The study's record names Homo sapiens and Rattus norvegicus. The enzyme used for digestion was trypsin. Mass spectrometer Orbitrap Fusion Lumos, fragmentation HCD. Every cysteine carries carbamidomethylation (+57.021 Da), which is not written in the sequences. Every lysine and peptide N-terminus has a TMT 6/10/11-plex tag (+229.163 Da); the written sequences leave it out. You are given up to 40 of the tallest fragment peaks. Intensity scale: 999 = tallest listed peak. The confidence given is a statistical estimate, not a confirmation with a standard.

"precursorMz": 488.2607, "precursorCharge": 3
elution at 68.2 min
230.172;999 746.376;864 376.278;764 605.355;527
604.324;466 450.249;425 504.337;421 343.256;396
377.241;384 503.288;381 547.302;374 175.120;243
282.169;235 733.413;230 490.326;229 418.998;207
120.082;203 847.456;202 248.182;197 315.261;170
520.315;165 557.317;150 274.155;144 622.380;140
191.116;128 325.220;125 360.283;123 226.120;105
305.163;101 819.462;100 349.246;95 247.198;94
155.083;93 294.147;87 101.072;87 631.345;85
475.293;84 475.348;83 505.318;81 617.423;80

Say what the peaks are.
230.17 cleaved tag
746.38 b(4)
604.32 y(6)
450.25 y(4)
343.26 b(1)
503.29 b(2)
547.30 y(5)
175.12 y(1)
120.08 immonium F
315.26 a(1)
274.16 y(5)++
226.12 int PGA
305.16 y(2)-NH3
101.07 immonium Q
631.35 b(3)
475.29 a(2)

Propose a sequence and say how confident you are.
LCQDLGPGAFR 0.99

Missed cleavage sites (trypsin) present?
No, none.

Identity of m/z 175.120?
m/z: 175.120 | Ion: y(1) | Description: the last residue (R), charge 1+

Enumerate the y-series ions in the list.
y1, y4, y5 and y6.